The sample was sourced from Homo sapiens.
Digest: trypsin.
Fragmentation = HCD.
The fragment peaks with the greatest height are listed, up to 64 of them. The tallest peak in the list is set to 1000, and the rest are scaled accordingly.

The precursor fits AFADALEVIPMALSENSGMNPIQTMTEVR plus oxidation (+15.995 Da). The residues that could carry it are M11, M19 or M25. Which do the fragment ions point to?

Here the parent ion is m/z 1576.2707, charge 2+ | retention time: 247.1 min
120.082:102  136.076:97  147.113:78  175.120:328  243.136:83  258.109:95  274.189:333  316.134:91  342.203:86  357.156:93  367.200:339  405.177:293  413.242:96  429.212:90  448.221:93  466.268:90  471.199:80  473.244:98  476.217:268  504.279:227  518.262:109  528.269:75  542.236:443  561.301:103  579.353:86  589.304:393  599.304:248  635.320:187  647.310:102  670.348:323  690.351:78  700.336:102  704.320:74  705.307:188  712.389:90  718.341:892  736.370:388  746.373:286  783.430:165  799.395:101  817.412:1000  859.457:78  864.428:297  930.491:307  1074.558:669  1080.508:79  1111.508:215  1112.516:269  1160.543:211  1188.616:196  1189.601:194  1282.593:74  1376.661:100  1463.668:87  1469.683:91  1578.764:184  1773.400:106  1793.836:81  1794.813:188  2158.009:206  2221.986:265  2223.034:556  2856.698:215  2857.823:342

M11 bears the modification, and the peptide is AFADALEVIPM[Oxidation]ALSENSGMNPIQTMTEVR. Fits M11, not M19: y12 at 1376.661 and y16 at 1793.836. With the modification on M11 there is a fit to y6 at 736.370, y7 at 864.428 and y9 at 1074.558; with it on M25 there is not.

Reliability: very high
Assignments:
120.082 immonium F
175.120 y1
243.136 internal LE
258.109 internal ADA
274.189 y2
316.134 internal PM[Oxidation]A
342.203 internal LEV
405.177 b4
413.242 internal ALEV
448.221 a5
476.217 b5
504.279 y4
561.301 a6
589.304 b6
635.320 y5
690.351 a7
700.336 b7-H2O
718.341 b7
736.370 y6
799.395 b8-H2O
817.412 b8
864.428 y7
930.491 b9
1074.558 y9
1111.508 y20 2+
1188.616 y10
1376.661 y12
1793.836 y16
2158.009 b21-NH3